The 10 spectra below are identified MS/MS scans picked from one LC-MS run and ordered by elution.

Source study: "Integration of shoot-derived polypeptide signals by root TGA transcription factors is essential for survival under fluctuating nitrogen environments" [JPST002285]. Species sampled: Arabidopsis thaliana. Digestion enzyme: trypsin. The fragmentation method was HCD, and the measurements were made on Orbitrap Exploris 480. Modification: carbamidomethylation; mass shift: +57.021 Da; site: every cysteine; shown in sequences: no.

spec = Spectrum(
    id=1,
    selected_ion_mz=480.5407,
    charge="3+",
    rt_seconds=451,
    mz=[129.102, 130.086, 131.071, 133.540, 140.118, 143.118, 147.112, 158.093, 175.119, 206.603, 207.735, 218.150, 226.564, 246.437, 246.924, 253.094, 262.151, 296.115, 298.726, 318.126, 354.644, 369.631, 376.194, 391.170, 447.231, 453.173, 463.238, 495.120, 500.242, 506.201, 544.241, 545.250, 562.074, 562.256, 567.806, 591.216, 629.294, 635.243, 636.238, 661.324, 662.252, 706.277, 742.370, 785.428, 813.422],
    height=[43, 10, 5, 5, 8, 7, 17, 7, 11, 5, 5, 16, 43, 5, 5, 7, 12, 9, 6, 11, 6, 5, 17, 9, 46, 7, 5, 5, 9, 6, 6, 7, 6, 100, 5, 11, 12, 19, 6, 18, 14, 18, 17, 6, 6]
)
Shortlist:
  DSNDM(ox)SIVGENSR (90%)
Ion assignments: y5 (562.26), y6 (661.32), y3 (376.19), y2 (262.15), y1 (175.12), y1-17 (158.09), y5-18 (544.24)

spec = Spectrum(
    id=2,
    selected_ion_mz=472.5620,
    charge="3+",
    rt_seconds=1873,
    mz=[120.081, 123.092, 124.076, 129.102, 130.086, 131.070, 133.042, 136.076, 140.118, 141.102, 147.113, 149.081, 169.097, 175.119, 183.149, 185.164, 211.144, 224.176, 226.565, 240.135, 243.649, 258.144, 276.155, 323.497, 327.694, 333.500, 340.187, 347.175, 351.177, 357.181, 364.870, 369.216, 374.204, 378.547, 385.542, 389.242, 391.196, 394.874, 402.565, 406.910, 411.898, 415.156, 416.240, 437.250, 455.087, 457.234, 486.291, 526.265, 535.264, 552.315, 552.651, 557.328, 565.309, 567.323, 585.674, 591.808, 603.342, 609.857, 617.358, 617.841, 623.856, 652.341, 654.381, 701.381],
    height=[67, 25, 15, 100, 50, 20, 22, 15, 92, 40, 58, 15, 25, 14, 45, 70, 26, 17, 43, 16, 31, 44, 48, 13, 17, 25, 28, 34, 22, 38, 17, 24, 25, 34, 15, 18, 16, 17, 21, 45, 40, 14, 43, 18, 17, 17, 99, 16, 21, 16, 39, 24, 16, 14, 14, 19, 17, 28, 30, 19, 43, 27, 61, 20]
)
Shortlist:
  KGGDVCFSQVYR (90%)
Ion assignments: imm(F) (120.08), y5 (652.34), b2-17 (169.10), imm(C(cam)) (133.04), y3 (437.25), y4 (565.31), imm(Y) (136.08), y1 (175.12)

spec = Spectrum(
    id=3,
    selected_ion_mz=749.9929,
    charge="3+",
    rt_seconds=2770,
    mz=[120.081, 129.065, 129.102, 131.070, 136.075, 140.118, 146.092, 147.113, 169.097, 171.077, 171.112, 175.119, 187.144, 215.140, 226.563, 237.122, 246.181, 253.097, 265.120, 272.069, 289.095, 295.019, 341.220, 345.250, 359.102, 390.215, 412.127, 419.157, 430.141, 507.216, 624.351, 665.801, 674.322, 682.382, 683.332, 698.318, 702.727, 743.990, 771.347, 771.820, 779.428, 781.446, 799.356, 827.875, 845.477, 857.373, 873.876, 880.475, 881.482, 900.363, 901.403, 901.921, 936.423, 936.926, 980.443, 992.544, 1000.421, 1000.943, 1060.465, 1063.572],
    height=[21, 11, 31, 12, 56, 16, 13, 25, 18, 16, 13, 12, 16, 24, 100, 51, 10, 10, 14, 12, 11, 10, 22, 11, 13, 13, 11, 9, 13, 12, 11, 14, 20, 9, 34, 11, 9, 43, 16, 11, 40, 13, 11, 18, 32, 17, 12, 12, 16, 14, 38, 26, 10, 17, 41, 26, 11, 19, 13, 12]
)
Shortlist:
  QCSAFLSRPSVDCGSFGCGR (90%)
Ion assignments: prec-18^3 (743.99), y18^2 (980.44), y16^2 (901.40), imm(F) (120.08), y15^2 (827.88), y17^2 (936.93), y14^2 (771.35), b12-18^2 (665.80), y8 (900.36), y19^2 (1060.47), b4-17 (430.14), b3-17 (359.10), y1 (175.12), b2-17 (272.07), b2 (289.10), b18-17^2 (1000.42)

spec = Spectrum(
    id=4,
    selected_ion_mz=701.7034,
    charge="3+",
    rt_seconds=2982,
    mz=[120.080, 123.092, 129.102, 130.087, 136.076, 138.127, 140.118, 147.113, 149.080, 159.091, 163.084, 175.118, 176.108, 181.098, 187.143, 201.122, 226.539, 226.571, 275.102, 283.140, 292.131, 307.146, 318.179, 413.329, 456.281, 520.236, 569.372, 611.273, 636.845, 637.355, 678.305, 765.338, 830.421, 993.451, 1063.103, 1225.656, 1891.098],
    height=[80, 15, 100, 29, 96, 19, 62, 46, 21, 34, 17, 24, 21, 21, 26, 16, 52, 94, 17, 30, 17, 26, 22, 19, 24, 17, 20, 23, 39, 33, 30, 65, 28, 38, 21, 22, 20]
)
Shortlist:
  KVEVILNQSVDLSSASDGNK (90%)
Ion assignments: y1-18 (129.10), y8 (765.34), y1 (147.11), y10 (993.45), y7 (678.31), y1-17 (130.09), b4 (456.28), y3 (318.18), b5 (569.37), y5 (520.24)

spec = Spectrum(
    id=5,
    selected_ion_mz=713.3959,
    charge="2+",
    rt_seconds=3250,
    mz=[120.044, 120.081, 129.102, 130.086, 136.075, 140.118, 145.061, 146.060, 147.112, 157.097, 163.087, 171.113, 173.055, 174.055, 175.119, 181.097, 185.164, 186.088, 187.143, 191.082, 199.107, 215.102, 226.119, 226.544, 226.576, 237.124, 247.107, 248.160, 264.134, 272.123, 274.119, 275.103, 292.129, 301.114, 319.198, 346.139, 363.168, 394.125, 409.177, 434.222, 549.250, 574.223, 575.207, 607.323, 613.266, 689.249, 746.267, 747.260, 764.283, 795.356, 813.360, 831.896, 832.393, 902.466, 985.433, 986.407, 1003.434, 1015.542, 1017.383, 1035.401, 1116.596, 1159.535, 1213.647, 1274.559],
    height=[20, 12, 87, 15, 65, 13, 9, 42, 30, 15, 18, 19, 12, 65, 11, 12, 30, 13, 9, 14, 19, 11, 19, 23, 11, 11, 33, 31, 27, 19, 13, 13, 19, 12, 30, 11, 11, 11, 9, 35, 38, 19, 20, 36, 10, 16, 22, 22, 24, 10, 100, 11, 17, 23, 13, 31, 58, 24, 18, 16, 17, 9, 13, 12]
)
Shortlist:
  VLPTLDQNEGVLK (90%)
Ion assignments: y1-18 (129.10), y11^2 (607.32), y1 (147.11), a2 (185.16), y9 (1015.54), y8 (902.47), y10 (1116.60), y1-17 (130.09), y11 (1213.65)

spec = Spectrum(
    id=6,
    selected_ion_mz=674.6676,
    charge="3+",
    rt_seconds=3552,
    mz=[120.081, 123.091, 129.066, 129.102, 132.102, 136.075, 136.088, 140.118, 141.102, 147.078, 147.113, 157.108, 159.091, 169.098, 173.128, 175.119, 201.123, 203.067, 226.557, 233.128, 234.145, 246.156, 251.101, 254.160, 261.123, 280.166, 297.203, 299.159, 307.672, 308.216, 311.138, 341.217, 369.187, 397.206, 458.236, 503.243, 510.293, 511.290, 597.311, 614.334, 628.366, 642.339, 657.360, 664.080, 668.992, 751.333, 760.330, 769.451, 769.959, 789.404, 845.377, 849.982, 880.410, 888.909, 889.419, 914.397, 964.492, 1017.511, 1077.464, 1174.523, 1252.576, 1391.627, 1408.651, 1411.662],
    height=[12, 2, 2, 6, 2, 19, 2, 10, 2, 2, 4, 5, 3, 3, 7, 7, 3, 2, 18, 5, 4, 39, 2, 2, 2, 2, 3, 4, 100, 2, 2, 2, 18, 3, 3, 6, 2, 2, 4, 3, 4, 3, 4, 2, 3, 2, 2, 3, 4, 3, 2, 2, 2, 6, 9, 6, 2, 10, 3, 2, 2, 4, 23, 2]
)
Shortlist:
  RPPGYAFLDFEDPRDAR (90%)
Ion assignments: y5^2 (307.67), y2 (246.16), b12 (1408.65), imm(Y) (136.08), internal DPR (369.19), imm(F) (120.08), b9 (1017.51), y1 (175.12), y8^2 (503.24), b15^2 (888.91), y1-18 (157.11), y5-17^2 (299.16), y5-17 (597.31), b12-17 (1391.63), b6 (642.34), y5 (614.33), prec-17^3 (668.99), b7 (789.40), b2 (254.16), b15-17^2 (880.41)

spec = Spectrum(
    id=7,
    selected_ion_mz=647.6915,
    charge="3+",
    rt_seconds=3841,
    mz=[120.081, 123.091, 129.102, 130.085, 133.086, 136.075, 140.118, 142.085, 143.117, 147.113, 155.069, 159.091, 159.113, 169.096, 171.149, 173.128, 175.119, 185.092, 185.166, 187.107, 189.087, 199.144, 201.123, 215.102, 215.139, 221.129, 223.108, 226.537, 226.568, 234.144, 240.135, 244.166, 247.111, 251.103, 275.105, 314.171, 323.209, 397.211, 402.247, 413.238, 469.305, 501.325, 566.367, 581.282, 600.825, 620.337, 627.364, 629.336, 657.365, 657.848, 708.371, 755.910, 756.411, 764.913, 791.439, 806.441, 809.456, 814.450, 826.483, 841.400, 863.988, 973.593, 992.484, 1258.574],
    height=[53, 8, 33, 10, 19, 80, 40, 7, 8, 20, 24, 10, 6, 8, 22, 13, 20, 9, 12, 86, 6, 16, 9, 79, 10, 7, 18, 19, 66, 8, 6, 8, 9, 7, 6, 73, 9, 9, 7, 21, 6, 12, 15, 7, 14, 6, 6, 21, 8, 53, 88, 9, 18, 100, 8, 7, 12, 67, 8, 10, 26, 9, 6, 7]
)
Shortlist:
  DVVVLTGGPNYPVELGRR (99%)
Ion assignments: y14^2 (764.91), y13^2 (708.37), a2 (187.11), imm(Y) (136.08), b2 (215.10), b3 (314.17), y15^2 (814.45), y12^2 (657.85), y16^2 (863.99), internal VV-28 (171.15), b4 (413.24), y11^2 (629.34), y1 (175.12), internal VV (199.14), y10^2 (600.83), y7-17 (809.46), y4 (501.33), internal LT (215.14), y14-18^2 (755.91), y7 (826.48), y11-18^2 (620.34), b6 (627.36)

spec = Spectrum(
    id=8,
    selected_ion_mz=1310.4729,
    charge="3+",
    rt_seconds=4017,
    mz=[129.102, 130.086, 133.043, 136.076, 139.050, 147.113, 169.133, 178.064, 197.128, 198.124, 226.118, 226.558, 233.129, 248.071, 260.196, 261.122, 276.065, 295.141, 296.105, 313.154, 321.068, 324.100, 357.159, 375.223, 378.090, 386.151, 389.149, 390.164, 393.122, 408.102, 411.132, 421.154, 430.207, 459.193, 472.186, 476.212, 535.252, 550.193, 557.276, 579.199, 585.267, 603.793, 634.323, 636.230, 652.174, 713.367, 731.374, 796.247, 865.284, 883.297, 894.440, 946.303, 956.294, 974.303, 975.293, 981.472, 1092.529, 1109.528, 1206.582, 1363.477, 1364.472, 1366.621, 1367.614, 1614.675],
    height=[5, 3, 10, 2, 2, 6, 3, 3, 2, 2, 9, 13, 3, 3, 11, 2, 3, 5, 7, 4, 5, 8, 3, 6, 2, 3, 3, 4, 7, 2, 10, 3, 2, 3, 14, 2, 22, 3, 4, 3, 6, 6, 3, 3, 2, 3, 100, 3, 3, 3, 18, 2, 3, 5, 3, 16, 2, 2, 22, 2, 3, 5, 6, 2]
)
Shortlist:
  CYSWGCCPYESATCCDDGSSCCPQSYPVCDLK (90%)
Ion assignments: y6 (731.37), y4 (535.25), y10 (1206.58), y7 (894.44), y8 (981.47), internal PVCD (472.19), y2 (260.20), b3 (411.13), a1 (133.04), internal PQ (226.12), b2 (324.10), b3-18 (393.12), a2 (296.11), y1 (147.11), y3 (375.22), internal PVCDL (585.27), y10^2 (603.79), y11+i (1367.61), b7 (974.30), y11 (1366.62), internal CC (321.07), y1-18 (129.10), internal PYE (390.16), b7-18 (956.29), internal CD (276.07), internal CPYE (550.19), internal CPQ (386.15), b4-18 (579.20), b5-18 (636.23), internal PVC (357.16), y6-18 (713.37), internal CDL (389.15), internal PV-28 (169.13), internal CPY (421.15), y1-17 (130.09), b6-18 (796.25), internal SC (248.07), y5 (634.32), internal PY-28 (233.13), internal SCC (408.10), internal PV (197.13), a7 (946.30), internal PQSY (476.21), imm(Y) (136.08), y9 (1109.53), internal PY (261.12), internal GCC (378.09), internal PQ-28 (198.12)

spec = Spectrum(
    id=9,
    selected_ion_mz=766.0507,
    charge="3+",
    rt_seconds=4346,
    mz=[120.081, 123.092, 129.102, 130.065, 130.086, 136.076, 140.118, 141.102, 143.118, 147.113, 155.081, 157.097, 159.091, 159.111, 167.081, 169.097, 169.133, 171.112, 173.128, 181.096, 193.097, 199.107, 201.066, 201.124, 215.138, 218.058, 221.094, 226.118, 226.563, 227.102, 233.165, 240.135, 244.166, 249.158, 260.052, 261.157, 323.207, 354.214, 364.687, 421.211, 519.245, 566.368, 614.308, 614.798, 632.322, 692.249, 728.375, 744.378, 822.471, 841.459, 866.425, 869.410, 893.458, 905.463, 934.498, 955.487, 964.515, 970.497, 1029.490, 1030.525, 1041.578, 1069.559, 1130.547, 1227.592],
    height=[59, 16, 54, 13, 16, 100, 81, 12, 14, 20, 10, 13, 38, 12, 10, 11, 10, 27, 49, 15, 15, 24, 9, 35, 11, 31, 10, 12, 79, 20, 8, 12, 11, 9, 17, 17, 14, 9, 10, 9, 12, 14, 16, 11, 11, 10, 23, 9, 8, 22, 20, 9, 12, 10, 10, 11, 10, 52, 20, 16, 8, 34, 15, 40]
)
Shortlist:
  KGPAPYNLEVPTYSFLEENK (99%)
Ion assignments: imm(Y) (136.08), imm(F) (120.08), y1-18 (129.10), b9 (970.50), y10 (1227.59), b10 (1069.56), b7 (728.38), b8 (841.46), y1 (147.11), y8 (1029.49), y7 (866.43), y2 (261.16), y10^2 (614.31), y1-17 (130.09), y9 (1130.55), internal GPA (226.12), y4 (519.25), b2-17 (169.10), y5 (632.32), b7^2 (364.69), b4 (354.21), a10 (1041.58)

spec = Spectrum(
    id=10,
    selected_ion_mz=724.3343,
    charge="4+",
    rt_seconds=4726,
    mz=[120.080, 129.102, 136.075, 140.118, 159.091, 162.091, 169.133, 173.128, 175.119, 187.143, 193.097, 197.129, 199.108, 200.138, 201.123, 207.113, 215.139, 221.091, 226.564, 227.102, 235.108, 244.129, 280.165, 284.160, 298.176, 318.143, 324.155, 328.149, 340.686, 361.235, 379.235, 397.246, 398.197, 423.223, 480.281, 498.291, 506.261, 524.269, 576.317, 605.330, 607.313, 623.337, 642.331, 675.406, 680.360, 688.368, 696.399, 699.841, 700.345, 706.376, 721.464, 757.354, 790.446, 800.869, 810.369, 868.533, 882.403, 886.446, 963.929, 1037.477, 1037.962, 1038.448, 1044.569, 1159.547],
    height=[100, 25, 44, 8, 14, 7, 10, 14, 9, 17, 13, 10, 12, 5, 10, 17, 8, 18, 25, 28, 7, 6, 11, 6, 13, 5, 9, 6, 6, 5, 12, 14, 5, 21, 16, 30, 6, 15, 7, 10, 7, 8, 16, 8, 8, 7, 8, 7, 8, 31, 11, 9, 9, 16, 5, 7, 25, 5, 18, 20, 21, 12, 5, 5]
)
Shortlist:
  FSTLEDKFYYSDDFLVEDRYWR (90%)
Ion assignments: imm(F) (120.08), imm(Y) (136.08), y13^2 (882.40), y15^2 (1037.48), y14^2 (963.93), a2 (207.11), y9^2 (642.33), y12^2 (800.87), y3 (524.27), imm(W) (159.09), y11^2 (757.35), y1 (175.12), y10^2+i (700.35), y4 (680.36), b2 (235.11), y10^2 (699.84), y4^2 (340.69), b3-18 (318.14), y5^2 (398.20)